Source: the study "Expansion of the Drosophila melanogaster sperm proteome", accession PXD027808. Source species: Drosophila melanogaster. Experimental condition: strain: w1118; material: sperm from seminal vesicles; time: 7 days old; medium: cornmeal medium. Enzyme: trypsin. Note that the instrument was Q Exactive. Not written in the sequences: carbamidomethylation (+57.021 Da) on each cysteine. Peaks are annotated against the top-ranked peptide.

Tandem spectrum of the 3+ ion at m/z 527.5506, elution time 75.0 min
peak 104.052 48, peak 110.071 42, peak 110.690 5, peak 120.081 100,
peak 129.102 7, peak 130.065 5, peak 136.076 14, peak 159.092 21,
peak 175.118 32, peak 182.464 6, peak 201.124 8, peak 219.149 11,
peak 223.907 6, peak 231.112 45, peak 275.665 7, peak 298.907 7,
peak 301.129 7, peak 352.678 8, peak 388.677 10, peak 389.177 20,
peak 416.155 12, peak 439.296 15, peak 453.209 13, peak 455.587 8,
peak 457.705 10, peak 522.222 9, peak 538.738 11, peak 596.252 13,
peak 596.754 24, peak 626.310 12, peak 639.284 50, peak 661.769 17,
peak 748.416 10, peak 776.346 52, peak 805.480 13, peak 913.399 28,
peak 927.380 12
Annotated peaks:
mz,ion
104.052,immonium M
110.071,immonium H
120.081,immonium F
136.076,immonium Y
159.092,immonium W
175.118,y1
231.112,a2
301.129,internal-YH
388.677,y5(2+)
416.155,internal-DYH
453.209,y3
538.738,y7(2+)
596.252,y8(2+)
639.284,y4
661.769,y9(2+)
776.346,y5
913.399,y6
Sequence: [Gln->pyro-Glu]-QFMDYHHWYDR [almost certain]
PTMs: cyclisation to pyroglutamate on the N-terminus | Theoretical neutral mass: 1579.6303 Da | Mass error: -0.2 ppm | Cleavages seen: 8 of 10